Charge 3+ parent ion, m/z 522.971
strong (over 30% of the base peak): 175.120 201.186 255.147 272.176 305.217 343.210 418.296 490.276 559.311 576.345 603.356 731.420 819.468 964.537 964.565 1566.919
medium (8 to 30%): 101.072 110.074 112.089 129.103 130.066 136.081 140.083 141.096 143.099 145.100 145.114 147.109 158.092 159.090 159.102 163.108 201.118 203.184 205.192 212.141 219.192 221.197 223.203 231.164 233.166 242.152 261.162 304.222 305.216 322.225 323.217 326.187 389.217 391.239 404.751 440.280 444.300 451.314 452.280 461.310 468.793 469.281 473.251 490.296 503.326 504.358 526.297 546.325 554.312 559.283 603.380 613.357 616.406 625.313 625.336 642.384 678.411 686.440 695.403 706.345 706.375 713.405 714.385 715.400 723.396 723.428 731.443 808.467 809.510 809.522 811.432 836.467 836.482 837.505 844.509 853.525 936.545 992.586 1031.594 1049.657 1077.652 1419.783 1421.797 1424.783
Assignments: y1 175.120, y2 272.176, y3 343.210, y4 490.276, y5 603.356, y6 731.420, y7 844.509, b1 461.310, b1^2+ 231.164, b2 576.345, b3 723.396, b4 836.482, b5 964.565, b6 1077.652, y1-NH3 158.092, y2-NH3 255.147, y3-NH3 326.187, y4-NH3 473.251, y6-NH3 714.385, b2-NH3 559.311, b3-NH3 706.375, b4-NH3 819.468, a3 695.403, precursor 1566.919, internal-FLQ 389.217, imm Q 101.072, imm R-NH3 112.089, tag ion 305.216
Leading candidate: [+304.2054]-RDFLQLFAPR
ID confidence: 99%
Formula: C66[13C]7H115N20[15N]O17
Monoisotopic mass: 1565.8985 Da
Cleavages seen: 9 of 9
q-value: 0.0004
From protein: Solute carrier family 5 member 2 (SLC5A2, A0ABI7Y3G9)
Residues: 339-348
Species: Felis catus
Precursor neutral mass: 1565.891 Da

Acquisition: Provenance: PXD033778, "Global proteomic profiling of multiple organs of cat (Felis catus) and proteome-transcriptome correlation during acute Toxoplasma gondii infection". Organism of origin: Felis catus. Sample conditions: time: 7 days post-infection. The peptides result from digestion with trypsin. The spectra were recorded on TripleTOF 5600.